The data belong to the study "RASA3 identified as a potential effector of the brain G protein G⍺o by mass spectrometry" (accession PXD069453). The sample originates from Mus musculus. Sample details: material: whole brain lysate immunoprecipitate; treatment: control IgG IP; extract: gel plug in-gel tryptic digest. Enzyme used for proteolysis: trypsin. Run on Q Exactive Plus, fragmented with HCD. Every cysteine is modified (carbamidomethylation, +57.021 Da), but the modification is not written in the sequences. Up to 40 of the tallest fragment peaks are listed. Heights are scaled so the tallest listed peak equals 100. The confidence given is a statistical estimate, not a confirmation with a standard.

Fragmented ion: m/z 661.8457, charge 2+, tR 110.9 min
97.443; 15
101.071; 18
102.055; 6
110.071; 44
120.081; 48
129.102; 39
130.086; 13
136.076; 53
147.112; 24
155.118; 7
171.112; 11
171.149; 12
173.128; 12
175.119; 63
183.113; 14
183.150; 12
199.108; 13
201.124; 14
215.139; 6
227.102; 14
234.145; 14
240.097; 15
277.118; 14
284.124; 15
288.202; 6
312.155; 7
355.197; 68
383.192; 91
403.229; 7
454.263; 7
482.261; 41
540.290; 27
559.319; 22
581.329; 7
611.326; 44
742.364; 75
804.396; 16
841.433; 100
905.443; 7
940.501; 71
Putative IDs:
  (pyro)-QTAVVVMAHLDR 0.99
Formula: C57H95N17O17S
Precursor mass error: -3.3 ppm
Bonds covered: 8 of 11
Residues the ladder does not order: Q1-A3, L10-D11
Ion assignments: y7 841.433, b4 383.192, y6 742.364, y8 940.501, a4 355.197, y1 175.119, y5 611.326, imm. H 110.071, b5 482.261, y4 540.290, imm. Q 101.071, b3 284.124, int. AV 171.112, y3 403.229, a5 454.263, b6 581.329